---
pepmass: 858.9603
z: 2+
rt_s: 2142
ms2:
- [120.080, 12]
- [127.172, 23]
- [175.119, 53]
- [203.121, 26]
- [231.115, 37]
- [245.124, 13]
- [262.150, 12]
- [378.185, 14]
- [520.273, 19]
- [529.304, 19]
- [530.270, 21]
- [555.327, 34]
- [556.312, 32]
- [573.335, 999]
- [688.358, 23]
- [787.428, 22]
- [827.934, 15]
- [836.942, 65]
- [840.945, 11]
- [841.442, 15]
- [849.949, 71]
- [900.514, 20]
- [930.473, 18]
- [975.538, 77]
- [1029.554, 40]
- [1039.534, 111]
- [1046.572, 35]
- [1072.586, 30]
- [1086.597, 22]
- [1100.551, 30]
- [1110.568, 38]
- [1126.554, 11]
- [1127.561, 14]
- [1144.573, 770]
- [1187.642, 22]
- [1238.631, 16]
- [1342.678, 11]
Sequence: GGTGTRTWLVDPTLSR
Est. probability: 90%
Competing matches: none close
Modified residues: none
Chemical formula: C74H121N23O24
Precursor mass error: +6.1 ppm
Bonds covered: 9 of 15
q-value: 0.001
Observed mass: 1715.906 Da
Stretches of unproven order: G1-R6, P12-T13
Annotation:
ion	m/z
y1	175.119
y2-NH3	245.124
y2	262.150
b6	530.270
y5-H2O	555.327
y5-NH3	556.312
y5	573.335
y6	688.358
y7	787.428
parent-H2O++	849.949
y8	900.514
b9	930.473
b10	1029.554
y9	1086.597
b11-H2O	1126.554
b11-NH3	1127.561
b11	1144.573
y10	1187.642
b13	1342.678

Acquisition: Sample conditions: run type: standard; material: synthetic tryptic peptide pool. Mass spectrometer Orbitrap Fusion ETD, fragmentation HCD. Origin: chemical peptide synthesis.